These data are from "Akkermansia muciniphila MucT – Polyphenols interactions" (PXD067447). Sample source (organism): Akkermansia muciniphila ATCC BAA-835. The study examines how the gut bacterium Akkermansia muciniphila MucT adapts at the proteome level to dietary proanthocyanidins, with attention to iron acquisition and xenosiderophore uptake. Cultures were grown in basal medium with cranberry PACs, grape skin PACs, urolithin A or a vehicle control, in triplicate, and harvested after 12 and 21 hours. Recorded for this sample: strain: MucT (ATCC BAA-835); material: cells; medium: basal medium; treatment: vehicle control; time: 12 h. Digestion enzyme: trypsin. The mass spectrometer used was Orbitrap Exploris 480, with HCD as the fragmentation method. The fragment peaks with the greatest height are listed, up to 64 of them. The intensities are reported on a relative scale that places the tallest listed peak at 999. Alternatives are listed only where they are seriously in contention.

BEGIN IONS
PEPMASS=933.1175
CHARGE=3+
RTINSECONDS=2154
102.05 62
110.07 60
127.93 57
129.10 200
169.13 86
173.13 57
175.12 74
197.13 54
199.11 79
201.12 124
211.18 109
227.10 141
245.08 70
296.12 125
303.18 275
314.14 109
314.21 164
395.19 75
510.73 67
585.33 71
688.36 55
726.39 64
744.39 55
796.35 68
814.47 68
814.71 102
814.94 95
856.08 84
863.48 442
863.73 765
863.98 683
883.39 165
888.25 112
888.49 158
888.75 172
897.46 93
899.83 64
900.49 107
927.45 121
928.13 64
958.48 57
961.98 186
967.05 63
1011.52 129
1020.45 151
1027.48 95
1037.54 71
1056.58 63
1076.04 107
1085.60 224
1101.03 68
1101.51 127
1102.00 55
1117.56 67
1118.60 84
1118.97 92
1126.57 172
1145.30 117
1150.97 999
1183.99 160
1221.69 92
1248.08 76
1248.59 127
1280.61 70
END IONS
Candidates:
1. (+26)-VLDDKFGVEKGMMSTIHSYTNDQR (unlikely)
Neutral mass: 2796.331 Da
Fragment assignments: 102.05 is imm(E); 110.07 is imm(H); 175.12 is y1; 211.18 is a2; 303.18 is y2; 510.73 is y8(2+); 744.39 is b6; 883.39 is y7; 900.49 is b8; 1011.52 is b9-H2O; 1020.45 is y8; 1027.48 is y18(2+); 1248.08 is b22(2+); 1248.59 is b22(2+) iso1